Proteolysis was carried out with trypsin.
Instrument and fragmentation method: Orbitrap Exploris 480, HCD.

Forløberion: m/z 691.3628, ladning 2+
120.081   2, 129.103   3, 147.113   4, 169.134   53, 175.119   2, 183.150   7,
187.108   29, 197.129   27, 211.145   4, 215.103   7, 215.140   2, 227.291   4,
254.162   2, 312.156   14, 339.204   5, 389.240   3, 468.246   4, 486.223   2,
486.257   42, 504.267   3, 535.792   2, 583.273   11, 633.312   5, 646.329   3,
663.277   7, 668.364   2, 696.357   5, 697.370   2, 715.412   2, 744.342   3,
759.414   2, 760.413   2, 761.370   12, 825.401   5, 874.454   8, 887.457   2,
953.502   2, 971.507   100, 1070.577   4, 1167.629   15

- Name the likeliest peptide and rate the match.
  1. DVPVPLQEDIEK (very strong, 99%)

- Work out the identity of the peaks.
  147.11 (y1); 389.24 (y3); 504.27 (y4); 633.31 (y5); 761.37 (y6); 874.45 (y7); 971.51 (y8); 486.26 (y8++); 1070.58 (y9); 535.79 (y9++); 1167.63 (y10); 215.10 (b2); 312.16 (b3); 129.10 (y1-H2O); 744.34 (y6-NH3); 953.50 (y8-H2O); 187.11 (a2); 169.13 (internal VP-CO); 183.15 (internal PL-CO); 197.13 (internal VP); 211.15 (internal PL); 339.20 (internal PLQ); 468.25 (internal PLQE); 486.22 (internal LQED); 583.27 (internal PLQED); 696.36 (internal PLQEDI)